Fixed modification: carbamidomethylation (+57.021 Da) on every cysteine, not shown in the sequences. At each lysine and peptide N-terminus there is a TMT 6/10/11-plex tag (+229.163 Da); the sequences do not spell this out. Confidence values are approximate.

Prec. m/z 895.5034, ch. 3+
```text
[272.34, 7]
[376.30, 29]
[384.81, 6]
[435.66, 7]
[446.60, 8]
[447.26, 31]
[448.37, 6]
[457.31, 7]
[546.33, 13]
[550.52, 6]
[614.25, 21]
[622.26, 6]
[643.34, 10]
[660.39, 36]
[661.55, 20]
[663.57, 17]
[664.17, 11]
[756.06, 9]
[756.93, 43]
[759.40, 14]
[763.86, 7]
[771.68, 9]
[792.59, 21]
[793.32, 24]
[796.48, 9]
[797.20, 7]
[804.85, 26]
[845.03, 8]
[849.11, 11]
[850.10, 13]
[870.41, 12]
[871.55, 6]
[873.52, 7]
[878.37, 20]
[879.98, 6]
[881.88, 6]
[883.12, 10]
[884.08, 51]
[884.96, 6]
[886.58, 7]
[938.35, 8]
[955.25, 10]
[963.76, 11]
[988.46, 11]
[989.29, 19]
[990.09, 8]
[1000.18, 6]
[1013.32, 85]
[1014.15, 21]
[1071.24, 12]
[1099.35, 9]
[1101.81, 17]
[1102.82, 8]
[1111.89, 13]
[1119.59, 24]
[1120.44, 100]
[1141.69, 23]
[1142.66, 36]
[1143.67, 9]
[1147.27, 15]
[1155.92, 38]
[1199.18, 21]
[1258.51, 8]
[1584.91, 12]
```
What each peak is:
* 376.30 = y1 +K
* 447.26 = y2 +A
* 546.33 = y3 +V
* 660.39 = y4 +N
* 759.40 = y5 +V
* 873.52 = y6 +N
* 988.46 = y7 +D
* 1101.81 = y8 +L
* 622.26 = y10++ +AA
* 870.41 = b6
* 664.17 = b10++
* 756.93 = b12++ +DA
* 792.59 = b13++ +A
* 849.11 = b14++ +L
* 963.76 = b16++ +DN
* 1013.32 = b17++ +V
* 1119.59 = b19++ +NV
* 643.34 = y4-NH3
* 448.37 = y2 13C
* 661.55 = y4 13C
* 871.55 = b6 13C
* 1102.82 = y8 13C
Proposed peptides:
1) PSPFIVLDEVDAALDNVNVAK 0.99
Calculated mass: 2683.4838 Da
Precursor error: +1.7 ppm
Share of listed intensity explained: 39%
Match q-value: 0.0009
Protein match: Structural maintenance of chromosomes protein 1 (PAPYR_10538, A0ABQ8U5Q9)
Location: 162-182
Protein's organism: Paratrimastix pyriformis
Order not shown by the fragments: P1-V6, L7-V10

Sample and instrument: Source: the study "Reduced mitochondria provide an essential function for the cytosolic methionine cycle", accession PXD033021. Sample origin: Paratrimastix pyriformis. Conditions of this sample: material: cells; tmt channels: differential centrifugation subcellular fractions (LOPIT). Digested with trypsin. Instrument and fragmentation method: Orbitrap Fusion, CID. Expect fragment mass errors of up to 0.5 m/z.